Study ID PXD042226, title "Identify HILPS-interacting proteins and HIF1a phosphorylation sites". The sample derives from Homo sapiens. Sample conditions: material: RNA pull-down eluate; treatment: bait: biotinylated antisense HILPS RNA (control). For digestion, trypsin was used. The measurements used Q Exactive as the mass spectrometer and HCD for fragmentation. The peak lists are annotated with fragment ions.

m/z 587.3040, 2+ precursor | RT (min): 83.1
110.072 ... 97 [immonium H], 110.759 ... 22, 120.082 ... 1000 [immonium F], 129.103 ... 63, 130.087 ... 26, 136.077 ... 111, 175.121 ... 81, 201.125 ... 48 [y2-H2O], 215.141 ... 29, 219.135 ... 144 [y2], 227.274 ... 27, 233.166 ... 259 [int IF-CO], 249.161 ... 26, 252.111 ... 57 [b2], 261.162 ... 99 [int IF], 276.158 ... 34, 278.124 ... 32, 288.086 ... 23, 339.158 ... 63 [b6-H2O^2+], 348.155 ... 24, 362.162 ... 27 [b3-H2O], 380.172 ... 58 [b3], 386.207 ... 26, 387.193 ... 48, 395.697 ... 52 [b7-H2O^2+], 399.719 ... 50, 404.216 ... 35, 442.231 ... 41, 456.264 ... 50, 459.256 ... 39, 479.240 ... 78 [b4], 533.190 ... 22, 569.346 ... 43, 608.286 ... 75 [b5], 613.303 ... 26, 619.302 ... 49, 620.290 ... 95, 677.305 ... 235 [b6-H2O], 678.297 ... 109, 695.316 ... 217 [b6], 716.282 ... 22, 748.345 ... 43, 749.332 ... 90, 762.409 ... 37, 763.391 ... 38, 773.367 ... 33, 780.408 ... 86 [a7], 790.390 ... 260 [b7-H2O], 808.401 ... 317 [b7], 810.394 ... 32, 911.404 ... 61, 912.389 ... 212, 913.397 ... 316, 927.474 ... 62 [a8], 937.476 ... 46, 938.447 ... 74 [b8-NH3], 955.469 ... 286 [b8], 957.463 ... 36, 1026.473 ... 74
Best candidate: HNQVESIFLS
Estimated confidence: 99%
Modifications: none; Chemical formula: C52H80N14O17; Precursor error: +9.2 ppm; Intensity explained: 62%; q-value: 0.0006; Order taken from the database: H1-N2, L9-S10